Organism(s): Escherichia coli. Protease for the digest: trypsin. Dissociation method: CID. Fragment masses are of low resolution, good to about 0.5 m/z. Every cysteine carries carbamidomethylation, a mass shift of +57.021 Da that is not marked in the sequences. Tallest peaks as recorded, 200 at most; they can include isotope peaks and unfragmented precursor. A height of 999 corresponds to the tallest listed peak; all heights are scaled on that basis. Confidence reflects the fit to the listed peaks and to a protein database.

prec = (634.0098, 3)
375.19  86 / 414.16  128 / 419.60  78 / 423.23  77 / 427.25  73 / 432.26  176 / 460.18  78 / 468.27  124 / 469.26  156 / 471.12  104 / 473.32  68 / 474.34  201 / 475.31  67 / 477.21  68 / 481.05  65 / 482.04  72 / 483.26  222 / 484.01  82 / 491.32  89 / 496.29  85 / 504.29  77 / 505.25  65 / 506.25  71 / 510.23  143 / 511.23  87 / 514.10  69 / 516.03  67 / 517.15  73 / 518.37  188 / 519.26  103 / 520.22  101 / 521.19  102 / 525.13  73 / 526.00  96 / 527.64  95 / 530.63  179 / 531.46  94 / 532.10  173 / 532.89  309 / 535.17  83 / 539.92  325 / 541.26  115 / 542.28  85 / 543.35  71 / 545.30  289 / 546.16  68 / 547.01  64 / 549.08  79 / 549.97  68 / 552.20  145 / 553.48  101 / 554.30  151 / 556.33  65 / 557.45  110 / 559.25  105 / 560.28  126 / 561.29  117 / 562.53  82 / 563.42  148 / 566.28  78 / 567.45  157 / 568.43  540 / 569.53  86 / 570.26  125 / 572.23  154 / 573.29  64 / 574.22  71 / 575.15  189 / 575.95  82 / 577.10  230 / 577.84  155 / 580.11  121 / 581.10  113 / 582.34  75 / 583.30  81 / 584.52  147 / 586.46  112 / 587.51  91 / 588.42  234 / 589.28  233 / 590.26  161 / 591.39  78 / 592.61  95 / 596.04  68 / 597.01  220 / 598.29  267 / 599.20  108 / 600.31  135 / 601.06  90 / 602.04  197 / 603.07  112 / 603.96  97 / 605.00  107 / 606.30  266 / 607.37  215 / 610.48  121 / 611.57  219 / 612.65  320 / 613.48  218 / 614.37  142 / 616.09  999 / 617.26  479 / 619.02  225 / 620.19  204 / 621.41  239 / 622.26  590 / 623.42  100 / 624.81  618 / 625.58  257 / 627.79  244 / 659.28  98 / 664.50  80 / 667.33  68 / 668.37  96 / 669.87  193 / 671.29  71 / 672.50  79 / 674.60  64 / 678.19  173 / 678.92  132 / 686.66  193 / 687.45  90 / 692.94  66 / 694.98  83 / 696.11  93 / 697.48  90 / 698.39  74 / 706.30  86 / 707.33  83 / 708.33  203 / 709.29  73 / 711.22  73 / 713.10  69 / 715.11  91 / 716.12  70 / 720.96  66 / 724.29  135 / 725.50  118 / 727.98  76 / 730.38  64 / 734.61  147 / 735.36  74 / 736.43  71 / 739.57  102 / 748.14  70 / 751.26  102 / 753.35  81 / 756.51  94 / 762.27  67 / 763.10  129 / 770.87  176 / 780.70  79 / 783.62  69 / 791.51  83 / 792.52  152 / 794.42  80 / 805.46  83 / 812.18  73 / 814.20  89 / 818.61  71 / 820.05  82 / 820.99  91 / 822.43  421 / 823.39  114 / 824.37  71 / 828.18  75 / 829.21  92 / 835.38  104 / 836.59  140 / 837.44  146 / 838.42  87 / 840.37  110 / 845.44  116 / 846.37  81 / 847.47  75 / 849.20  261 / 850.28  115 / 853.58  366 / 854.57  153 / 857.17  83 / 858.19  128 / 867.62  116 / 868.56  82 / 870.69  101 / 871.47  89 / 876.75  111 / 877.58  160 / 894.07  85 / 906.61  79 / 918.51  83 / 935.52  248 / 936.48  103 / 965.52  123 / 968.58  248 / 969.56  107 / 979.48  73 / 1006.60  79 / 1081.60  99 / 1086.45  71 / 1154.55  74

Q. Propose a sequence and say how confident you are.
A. {"VSHGQLETILNYIDIGK": 0.99}

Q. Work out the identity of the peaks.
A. y4+ = 432.26, b10++ = 539.92, y5+ = 545.30, y5+ isotope = 546.16, b11++ = 597.01, b6+ = 622.26, b6+ isotope = 623.42, y6+ = 708.33, y6+ isotope = 709.29, b7+ = 751.26, b14++ = 792.52, y7+ = 822.43, y7+ isotope = 823.39, b16++ = 877.58, y8+ = 935.52, y8+ isotope = 936.48, b9+ = 965.52

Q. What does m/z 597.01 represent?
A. m/z 597.01 is labelled b11++, which refers to the first 11 residues (VSHGQLETILN), charge 2+.

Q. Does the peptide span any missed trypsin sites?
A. No missed sites.

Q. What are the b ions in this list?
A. b6, b7, b9, b10, b11, b14 and b16.